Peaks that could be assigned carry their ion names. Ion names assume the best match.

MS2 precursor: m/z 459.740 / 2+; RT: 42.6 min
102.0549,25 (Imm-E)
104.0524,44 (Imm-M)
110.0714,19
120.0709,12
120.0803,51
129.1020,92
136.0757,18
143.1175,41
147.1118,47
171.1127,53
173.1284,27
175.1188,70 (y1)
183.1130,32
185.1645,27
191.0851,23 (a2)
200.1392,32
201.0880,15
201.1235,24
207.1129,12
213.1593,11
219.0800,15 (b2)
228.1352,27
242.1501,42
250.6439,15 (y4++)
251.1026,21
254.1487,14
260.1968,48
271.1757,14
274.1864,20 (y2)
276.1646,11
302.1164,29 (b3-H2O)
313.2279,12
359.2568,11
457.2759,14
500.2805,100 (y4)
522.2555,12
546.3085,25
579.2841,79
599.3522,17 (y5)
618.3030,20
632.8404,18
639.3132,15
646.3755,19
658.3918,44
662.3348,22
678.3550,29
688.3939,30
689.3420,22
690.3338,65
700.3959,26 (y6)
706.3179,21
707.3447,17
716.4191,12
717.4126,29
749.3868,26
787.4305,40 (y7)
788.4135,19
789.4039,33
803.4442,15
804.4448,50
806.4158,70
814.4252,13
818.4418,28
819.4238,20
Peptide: MSTVPEVR
How sure: 99%
Lower-ranked matches: -
Mods: none; Molecular formula: C38H67N11O13S; Monoisotopic mass: 917.4641 Da; Explained intensity: 22%; Backbone bonds with an ion: 6 of 7; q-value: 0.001; Taxon: Cricetulus griseus; Order not fixed by the main ion series: P5-E6

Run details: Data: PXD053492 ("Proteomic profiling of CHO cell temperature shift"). Biological source: Cricetulus griseus. Conditions of this sample: strain: CHO-K1 (monoclonal antibody producing); material: cells; medium: SFM-II; treatment: 37 °C (no shift). Enzymatic digestion was performed using trypsin. Fragment spectra were generated by HCD and measured on Orbitrap Eclipse.